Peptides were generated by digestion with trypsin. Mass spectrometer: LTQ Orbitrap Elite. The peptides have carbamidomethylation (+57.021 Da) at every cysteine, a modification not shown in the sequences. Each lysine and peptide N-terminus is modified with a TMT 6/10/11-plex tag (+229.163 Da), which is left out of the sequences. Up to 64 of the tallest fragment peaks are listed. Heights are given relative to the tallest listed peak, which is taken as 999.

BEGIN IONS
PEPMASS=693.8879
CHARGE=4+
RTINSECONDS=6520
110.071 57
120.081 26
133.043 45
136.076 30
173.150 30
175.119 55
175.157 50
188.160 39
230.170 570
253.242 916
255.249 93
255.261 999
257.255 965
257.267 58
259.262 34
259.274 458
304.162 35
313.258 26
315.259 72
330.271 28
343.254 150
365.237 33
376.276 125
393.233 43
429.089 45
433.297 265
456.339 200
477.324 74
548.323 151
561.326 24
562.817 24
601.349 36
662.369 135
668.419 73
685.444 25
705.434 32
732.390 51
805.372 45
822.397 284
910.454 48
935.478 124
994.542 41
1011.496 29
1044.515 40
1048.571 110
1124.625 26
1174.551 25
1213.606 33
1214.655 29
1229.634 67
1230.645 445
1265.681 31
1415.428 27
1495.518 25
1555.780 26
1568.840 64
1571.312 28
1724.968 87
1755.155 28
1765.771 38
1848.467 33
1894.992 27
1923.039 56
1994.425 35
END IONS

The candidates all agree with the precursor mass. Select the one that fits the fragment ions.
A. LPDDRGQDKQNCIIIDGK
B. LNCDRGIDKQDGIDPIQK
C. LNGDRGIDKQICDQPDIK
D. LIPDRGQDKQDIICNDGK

D = LIPDRGQDKQDIICNDGK.

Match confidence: firm
Peak identities:
376.28	y1
433.30	y2
548.32	y3
662.37	y4
822.40	y5
935.48	y6
1048.57	y7
343.25	b1
456.34	b2
668.42	b4
1124.63	b8
562.82	b8^2+
1724.97	b11
805.37	y5-17
315.26	a1
601.35	QDK internal
133.04	imm(C(cam))
230.17	tag ion